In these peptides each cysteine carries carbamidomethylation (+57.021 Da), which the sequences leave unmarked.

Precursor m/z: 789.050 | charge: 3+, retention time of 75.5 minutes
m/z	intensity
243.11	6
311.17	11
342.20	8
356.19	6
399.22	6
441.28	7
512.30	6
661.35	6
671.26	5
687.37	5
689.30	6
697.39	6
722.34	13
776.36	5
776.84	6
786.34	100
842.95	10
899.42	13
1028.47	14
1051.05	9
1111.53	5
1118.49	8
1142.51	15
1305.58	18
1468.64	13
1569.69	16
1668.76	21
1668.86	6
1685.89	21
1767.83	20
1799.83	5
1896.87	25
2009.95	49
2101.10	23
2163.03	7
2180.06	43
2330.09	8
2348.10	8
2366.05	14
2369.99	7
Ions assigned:
  689.30 y5
  786.34 y6 +P
  899.42 y7 +L
  1028.47 y8 +E
  1142.51 y9 +N
  1305.58 y10 +Y
  1468.64 y11 +Y
  1569.69 y12 +T
  1668.76 y13 +V
  1767.83 y14 +V
  1896.87 y15 +E
  2009.95 y16 +L
  2180.06 y18 +GI
  243.11 b3 +GQG
  356.19 b4 +I
  697.39 b7 +LEV
  722.34 y6-CH4SO
  776.84 y12-NH3^2+
  2163.03 y18-NH3
  342.20 int(LEV)
Assignment: GQGILEVVTYYNELPEM(+15.99)HEK
Confidence in the match: 0.99
Not ruled out: none close
Chemical formula: C105H161N25O35S | Share of listed intensity explained: 70% | Backbone bonds with an ion: 14 of 19 | Measured neutral mass: 2364.128 Da

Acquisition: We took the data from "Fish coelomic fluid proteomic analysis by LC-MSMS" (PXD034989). Proteolysis: trypsin. Instrument used: timsTOF Pro.